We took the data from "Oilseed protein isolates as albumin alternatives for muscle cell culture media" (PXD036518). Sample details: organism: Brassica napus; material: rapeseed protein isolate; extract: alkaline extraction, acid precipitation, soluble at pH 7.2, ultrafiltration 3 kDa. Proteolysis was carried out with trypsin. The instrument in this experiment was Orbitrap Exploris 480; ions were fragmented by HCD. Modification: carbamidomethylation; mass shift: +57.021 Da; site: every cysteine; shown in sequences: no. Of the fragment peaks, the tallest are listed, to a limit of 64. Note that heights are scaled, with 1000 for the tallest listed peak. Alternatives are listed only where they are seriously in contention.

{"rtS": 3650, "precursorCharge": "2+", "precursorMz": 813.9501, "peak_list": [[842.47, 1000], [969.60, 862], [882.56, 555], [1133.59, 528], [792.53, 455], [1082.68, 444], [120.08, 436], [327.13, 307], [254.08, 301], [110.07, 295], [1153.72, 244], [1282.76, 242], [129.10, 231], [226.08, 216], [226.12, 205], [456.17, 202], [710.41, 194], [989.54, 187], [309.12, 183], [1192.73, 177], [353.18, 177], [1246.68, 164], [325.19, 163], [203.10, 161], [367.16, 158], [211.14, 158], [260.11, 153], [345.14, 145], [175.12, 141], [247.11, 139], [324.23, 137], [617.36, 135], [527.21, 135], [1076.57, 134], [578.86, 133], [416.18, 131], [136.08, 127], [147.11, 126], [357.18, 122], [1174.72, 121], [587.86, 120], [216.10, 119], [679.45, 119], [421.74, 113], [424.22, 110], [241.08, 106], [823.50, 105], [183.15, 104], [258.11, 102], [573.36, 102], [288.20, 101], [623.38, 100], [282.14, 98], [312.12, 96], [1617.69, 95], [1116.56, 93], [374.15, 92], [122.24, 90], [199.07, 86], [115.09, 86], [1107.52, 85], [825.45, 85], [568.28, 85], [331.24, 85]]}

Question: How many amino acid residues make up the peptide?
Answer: It has 15 residues.

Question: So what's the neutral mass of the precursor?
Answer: The expression (m/z − 1.00728) × 2 evaluates to 1625.886 Da.

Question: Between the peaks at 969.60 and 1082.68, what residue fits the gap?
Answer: The match is leucine or isoleucine (L/I): gap 113.08, residue mass 113.08.

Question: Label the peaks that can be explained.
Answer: 129.10: y1-H2O, 147.11: y1, 199.07: b2-H2O, 327.13: b3-H2O, 331.24: y3, 345.14: b3, 416.18: int SQEA, 456.17: b4-H2O, 527.21: b5-H2O, 573.36: y5, 623.38: int PLVEIA, 882.56: y8, 969.60: y9, 1082.68: y10, 1153.72: y11, 1282.76: y12

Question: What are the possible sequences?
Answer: ESQEALSPLVEIALK
Confidence: 0.99

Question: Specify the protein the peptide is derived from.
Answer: phosphoglucomutase (alpha-D-glucose-1,6-bisphosphate-dependent) (HID58_081574, A0ABQ7Y842, Brassica napus), residues 589 to 603; number of other genes with the same peptide: 1.

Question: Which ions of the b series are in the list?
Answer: b3.

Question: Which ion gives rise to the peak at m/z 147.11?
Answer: The peak at m/z 147.11 is the ion y1, which here means the last residue (K), charge 1+.